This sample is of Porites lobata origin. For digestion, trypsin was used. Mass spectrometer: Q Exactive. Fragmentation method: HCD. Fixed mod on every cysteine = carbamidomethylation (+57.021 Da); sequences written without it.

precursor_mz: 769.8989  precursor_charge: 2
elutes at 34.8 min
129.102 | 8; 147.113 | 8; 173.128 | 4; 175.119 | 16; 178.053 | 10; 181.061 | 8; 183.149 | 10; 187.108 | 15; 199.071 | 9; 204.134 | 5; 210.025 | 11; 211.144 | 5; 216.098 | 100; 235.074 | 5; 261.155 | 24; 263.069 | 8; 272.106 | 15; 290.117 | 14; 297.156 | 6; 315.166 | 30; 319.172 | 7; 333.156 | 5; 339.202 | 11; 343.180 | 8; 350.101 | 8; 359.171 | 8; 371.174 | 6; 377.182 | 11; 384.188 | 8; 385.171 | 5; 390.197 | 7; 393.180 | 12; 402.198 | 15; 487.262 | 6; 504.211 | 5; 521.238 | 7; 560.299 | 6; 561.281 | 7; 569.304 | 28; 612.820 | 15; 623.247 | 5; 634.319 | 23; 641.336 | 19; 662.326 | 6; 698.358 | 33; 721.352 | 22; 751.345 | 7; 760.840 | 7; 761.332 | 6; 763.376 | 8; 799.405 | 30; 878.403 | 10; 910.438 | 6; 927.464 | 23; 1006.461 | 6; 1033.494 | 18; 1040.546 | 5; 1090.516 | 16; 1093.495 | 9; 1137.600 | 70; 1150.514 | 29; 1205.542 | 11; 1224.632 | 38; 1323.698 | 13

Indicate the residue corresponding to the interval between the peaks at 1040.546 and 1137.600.
A residue mass of 97.053, that of proline (P), matches the observed gap of 97.054.

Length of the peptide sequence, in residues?
The peptide has 16 residues.

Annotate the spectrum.
ion	m/z
y1	175.119
internal PI-CO	183.149
b2-NH3	199.071
internal PI	211.144
b2	216.098
b3-H2O	297.156
b3	315.166
y3	319.172
internal PIQ	339.202
b4-H2O	384.188
b4-NH3	385.171
b4	402.198
y5	487.262
y12-H2O(2+)	560.299
y12(2+)	569.304
y13(2+)	612.820
y7	641.336
y8	698.358
y9	799.405
y10-NH3	910.438
y10	927.464
y11	1040.546
y12	1137.600
y13	1224.632
y14	1323.698

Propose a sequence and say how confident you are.
SQVSPIQTGPGPAGSR
How sure: 99%
Likely co-fragmented peptide: VSM[+15.9949]DGPSQSPFEGGK, charge 2, m/z 769.84; its peaks: y1 147.113, b2 187.108, y2 204.134, y3 261.155, y4 390.197, y6 634.319, y7 721.352, y10 1033.494, y11 1090.516, y12 1205.542